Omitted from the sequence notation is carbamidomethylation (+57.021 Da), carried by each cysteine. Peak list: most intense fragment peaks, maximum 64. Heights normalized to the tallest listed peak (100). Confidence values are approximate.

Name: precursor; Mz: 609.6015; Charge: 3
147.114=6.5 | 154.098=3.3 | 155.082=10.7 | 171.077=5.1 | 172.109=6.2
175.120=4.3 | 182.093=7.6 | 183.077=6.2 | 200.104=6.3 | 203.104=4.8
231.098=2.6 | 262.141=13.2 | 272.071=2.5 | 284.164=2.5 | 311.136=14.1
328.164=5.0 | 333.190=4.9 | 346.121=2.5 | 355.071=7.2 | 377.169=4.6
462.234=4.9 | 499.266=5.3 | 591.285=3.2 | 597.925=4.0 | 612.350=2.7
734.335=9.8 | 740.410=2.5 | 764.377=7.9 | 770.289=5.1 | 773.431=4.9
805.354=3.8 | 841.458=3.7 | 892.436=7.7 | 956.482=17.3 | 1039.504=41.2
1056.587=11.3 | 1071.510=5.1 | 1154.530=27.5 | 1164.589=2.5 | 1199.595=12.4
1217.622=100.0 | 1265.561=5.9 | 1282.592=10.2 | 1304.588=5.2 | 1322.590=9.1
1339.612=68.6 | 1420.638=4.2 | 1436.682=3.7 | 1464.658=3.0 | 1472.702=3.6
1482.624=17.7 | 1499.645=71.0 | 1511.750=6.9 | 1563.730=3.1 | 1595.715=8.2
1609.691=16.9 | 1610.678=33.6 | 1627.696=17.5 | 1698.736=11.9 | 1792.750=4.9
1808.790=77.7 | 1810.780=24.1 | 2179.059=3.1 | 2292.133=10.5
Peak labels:
| m/z | ion |
|---|---|
| 175.120 | y1 +R |
| 333.190 | y3 +TG |
| 462.234 | y4 +E |
| 764.377 | y6 +CK(me) |
| 892.436 | y7 +Q |
| 1039.504 | y8 +F |
| 1154.530 | y9 +D |
| 1282.592 | y10 +Q |
| 1339.612 | y11 +G |
| 1499.645 | y12 +C |
| 1627.696 | y13 +Q |
| 1698.736 | y14 +A |
| 200.104 | b2 +QA |
| 328.164 | b3 +Q |
| 1265.561 | y10-NH3 |
| 1322.590 | y11-NH3 |
| 1482.624 | y12-NH3 |
| 1609.691 | y13-H2O |
| 1610.678 | y13-NH3 |
| 805.354 | y13-H2O++ |
| 182.093 | b2-H2O |
| 183.077 | b2-NH3 |
| 311.136 | b3-NH3 |
| 770.289 | b7-H2O |
| 172.109 | a2 |
| 203.104 | ET-CO internal |
| 231.098 | ET internal |
| 346.121 | QCG internal |
Putative peptide: QAQCGQDFQCK(me)ETGR
How sure: very likely, 90%
Modified residues: methylation on K11
Chemical formula: C72H115N25O27S2
Monoisotopic mass: 1825.7836 Da
Share of listed intensity explained: 52%
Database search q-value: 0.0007
Protein's organism: Homo sapiens
Measured neutral mass: 1825.783 Da

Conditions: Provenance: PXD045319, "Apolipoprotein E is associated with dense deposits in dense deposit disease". Biological source: Homo sapiens. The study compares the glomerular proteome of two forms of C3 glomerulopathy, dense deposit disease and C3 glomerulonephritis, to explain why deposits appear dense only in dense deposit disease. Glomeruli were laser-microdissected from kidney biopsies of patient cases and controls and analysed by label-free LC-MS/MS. Conditions of this sample: material: laser-microdissected glomeruli (FFPE kidney biopsy); clinical group: dense deposit disease. Peptides were produced with trypsin as the protease.